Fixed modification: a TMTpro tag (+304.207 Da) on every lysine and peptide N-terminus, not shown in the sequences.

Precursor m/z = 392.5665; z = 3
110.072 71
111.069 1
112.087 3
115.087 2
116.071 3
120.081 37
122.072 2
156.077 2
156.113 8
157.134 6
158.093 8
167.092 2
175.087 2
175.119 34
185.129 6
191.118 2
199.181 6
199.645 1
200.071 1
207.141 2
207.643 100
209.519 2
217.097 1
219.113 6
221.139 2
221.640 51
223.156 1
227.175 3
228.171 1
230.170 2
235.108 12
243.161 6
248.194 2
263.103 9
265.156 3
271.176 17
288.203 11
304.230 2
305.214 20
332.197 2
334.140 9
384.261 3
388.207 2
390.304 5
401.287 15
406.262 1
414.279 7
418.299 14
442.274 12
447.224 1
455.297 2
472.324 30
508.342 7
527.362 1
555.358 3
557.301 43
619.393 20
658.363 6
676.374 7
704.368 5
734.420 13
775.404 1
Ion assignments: 175.119 [y1 +R]; 288.203 [y2 +I]; 401.287 [y3 +I]; 472.324 [y4 +A]; 619.393 [y5 +F]; 734.420 [y6 +D]; 442.274 [b1 +H]; 221.640 [b1++]; 557.301 [b2 +D]; 704.368 [b3 +F]; 775.404 [b4 +A]; 388.207 [b4++]; 158.093 [y1-NH3]; 271.176 [y2-NH3]; 384.261 [y3-NH3]; 455.297 [y4-NH3]; 414.279 [a1]; 676.374 [a3]; 157.134 [internal AI-CO]; 185.129 [internal AI]; 191.118 [internal FA-CO]; 199.181 [internal II-CO]; 219.113 [internal FA]; 227.175 [internal II]; 235.108 [internal DF-CO]; 263.103 [internal DF]; 332.197 [internal FAI]; 334.140 [internal DFA]; 447.224 [internal DFAI]; 110.072 [imm H]; 112.087 [imm R-NH3]; 120.081 [imm F]; 305.214 [tag ion]
Peptide candidates:
* HDFAIIR (0.99)
Molecular formula: C48[13C]7H87N13[15N]2O13 | Theoretical neutral mass: 1174.6783 Da | Backbone bonds with an ion: 6 of 6 | Protein match: 2-oxoadipate dehydrogenase complex component E1 (DHTKD1, Q96HY7) | Location: 828-834 | Measured neutral mass: 1174.678 Da | Order taken from the database: none

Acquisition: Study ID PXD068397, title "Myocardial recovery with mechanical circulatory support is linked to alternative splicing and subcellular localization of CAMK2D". Sampled organism(s): Homo sapiens. The protease used was trypsin. The instrument used was Q Exactive HF-X. Charge deconvolution was applied to those fragments whose charge was readable.